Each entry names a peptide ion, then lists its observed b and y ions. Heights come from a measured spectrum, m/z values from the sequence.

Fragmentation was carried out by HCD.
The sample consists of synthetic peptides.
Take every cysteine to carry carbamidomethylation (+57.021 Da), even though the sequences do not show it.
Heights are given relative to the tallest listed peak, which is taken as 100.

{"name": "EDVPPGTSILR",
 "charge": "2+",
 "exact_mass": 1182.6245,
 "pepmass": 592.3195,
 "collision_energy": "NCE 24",
 "masses": [245.077,344.145,372.224,420.751,441.198,470.285,743.441,840.494],
 "heights": [9,4,1,100,1,3,11,21],
 "annotation": ["b2","b3","y7 2+","y8 2+","b4","y9 2+","y7","y8"]}

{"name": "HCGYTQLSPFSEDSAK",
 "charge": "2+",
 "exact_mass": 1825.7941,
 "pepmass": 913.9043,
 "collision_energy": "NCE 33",
 "masses": [147.113,218.150,298.097,305.182,355.118,420.209,474.206,518.182,522.732,549.251,596.266,604.793,619.229,636.284,747.288,783.352,845.375,860.372,880.405,947.404,967.437,1044.457,1080.521,1191.525,1208.579,1278.557,1309.627,1407.600,1472.690,1522.627,1529.712,1609.659,1689.742],
 "heights": [23,15,100,33,16,23,2,24,1,12,1,20,11,31,19,21,2,31,89,35,56,2,23,18,100,3,18,3,6,5,28,3,10],
 "annotation": ["y1","y2","b2","y3","b3","y4","b8 2+","b4","b9 2+","y5","b10 2+","y11 2+","b5","y6","b6","y7","y15 2+","b7","y8","b8","y9","b9","y10","b10","y11","b11","y12","b12","y13","b13","y14","b14","y15"]}

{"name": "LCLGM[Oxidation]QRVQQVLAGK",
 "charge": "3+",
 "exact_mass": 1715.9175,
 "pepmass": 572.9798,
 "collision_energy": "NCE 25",
 "masses": [147.113,204.134,274.122,275.171,387.206,499.809,563.838,615.808,637.356,665.342,665.867,722.409,757.403,802.424],
 "heights": [1,2,26,2,3,1,2,1,3,2,39,100,2,29],
 "annotation": ["y1","y2","b2","y3","b3","y9 2+","y10 2+","b10 2+","y11 2+","b11 2+","y12 2+","y13 2+","b13 2+","y14 2+"]}

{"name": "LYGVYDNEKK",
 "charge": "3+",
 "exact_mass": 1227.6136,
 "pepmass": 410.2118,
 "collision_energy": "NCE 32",
 "masses": [147.113,275.208,277.155,334.176,398.695,404.250,448.230,476.740,518.293,633.320,796.384,895.452,952.473],
 "heights": [20,33,10,7,27,7,7,13,33,47,100,10,23],
 "annotation": ["y1","y2","b2","b3","y6 2+","y3","y7 2+","y8 2+","y4","y5","y6","y7","y8"]}

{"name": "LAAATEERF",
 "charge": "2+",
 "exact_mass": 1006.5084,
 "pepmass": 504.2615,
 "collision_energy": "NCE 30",
 "masses": [185.128,256.166,322.187,327.203,341.164,376.682,412.201,451.230,580.273,681.320,752.357,823.394,894.432],
 "heights": [86,35,5,5,7,2,1,16,17,51,46,100,35],
 "annotation": ["b2","b3","y2","b4","y5 2+","y6 2+","y7 2+","y3","y4","y5","y6","y7","y8"]}

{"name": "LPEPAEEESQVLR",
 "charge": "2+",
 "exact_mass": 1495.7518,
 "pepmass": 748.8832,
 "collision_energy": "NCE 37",
 "masses": [175.119,211.144,288.203,340.187,387.271,515.330,579.293,602.362,692.341,731.405,860.447,989.490,1060.527,1157.580,1286.622,1383.675],
 "heights": [11,22,4,11,4,3,32,20,2,19,29,33,32,100,19,3],
 "annotation": ["y1","b2","y2","b3","y3","y4","y10 2+","y5","y12 2+","y6","y7","y8","y9","y10","y11","y12"]}